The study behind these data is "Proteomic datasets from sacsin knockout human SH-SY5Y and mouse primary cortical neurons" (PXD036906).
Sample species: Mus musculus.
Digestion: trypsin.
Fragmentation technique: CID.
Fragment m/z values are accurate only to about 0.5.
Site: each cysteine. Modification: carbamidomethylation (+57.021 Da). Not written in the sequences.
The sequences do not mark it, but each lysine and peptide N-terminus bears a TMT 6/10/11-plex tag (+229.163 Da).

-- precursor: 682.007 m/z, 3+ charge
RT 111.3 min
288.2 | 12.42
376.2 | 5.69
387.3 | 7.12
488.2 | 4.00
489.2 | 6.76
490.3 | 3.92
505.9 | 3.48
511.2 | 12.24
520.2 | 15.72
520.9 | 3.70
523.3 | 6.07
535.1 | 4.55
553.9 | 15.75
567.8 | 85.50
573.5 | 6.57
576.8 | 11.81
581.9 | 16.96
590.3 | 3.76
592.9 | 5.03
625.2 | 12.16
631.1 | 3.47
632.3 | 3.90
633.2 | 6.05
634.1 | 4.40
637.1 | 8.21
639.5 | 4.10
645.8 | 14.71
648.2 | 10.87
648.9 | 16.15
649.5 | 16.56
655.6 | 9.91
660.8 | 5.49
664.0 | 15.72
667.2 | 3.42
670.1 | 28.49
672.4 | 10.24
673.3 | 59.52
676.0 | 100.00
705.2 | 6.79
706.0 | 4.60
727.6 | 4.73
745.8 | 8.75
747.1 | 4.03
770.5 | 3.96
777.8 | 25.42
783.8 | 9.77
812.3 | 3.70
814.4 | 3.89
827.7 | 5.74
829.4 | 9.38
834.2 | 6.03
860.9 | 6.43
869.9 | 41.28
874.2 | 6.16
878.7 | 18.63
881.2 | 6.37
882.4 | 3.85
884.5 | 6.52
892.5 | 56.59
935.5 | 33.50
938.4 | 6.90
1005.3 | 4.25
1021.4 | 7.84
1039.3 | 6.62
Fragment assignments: y2 at 288.2 | y3 at 387.3 | y4 at 488.2 | y5 at 648.2 | y7 at 892.5 | y9++ at 553.9 | b3 at 637.1 | b6 at 938.4 | b7++ at 520.2 | b8++ at 576.8 | b12++ at 829.4 | b14++ at 935.5 | b7-H2O++ at 511.2 | b8-H2O++ at 567.8 | b13-H2O++ at 869.9 | precursor-H2O+++ at 676.0
Sequence: MFEPFGTIDECTVLR 99%
Formula: C88[13C]4H143N20[15N]O27S2 | Explained intensity: 50% | Cleavages seen: 9 of 14 | Protein: CUGBP Elav-like family member 3 (Celf3, Q8CIN6) | Position in protein: 113-127 | Taxon: Mus musculus | Precursor neutral mass: 2042.999 Da